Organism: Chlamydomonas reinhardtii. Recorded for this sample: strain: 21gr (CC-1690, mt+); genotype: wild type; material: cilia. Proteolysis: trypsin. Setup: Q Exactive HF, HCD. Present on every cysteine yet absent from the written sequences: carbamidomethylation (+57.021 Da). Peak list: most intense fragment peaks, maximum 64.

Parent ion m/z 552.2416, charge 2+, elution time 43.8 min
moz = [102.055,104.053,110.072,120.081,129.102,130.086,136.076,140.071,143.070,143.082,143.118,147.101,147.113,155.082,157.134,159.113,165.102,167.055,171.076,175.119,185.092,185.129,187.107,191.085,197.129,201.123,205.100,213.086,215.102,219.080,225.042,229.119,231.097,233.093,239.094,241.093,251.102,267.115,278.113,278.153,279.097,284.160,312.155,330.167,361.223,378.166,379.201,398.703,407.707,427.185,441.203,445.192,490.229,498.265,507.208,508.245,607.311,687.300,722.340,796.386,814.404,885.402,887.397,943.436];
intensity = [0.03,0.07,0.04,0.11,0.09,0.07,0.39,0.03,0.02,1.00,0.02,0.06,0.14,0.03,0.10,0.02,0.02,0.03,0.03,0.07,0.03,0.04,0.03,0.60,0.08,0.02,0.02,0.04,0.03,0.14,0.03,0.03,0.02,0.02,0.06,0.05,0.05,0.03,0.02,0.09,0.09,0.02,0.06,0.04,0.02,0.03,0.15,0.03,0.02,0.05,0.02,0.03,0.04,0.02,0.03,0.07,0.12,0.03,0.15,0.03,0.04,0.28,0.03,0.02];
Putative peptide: SMYDVETMK (confidence 0.99)
PTMs: none
Elemental formula: C46H74N10O17S2
Theoretical neutral mass: 1102.4675 Da
Mass error: +1.1 ppm
Matched intensity: 57%
Precursor neutral mass: 1102.469 Da
Order not fixed by the main ion series: S1-M2
Peaks accounted for:
* 102.06 = imm E
* 104.05 = imm M
* 129.10 = y(1)-H2O
* 130.09 = y(1)-NH3
* 136.08 = imm Y
* 147.11 = y(1)
* 187.11 = int(DV-CO)
* 191.09 = a(2)
* 201.12 = int(VE-CO)
* 205.10 = int(TM-CO)
* 213.09 = int(ET-H2O)
* 215.10 = int(DV)
* 219.08 = b(2)
* 229.12 = int(VE)
* 231.10 = int(ET)
* 233.09 = int(TM)
* 251.10 = int(YD-CO)
* 278.15 = y(2)
* 279.10 = int(YD)
* 312.16 = int(VET-H2O)
* 330.17 = int(VET)
* 378.17 = int(YDV)
* 379.20 = y(3)
* 445.19 = int(DVET)
* 490.23 = y(4)-H2O
* 507.21 = int(YDVE)
* 508.25 = y(4)
* 607.31 = y(5)
* 722.34 = y(6)
* 885.40 = y(7)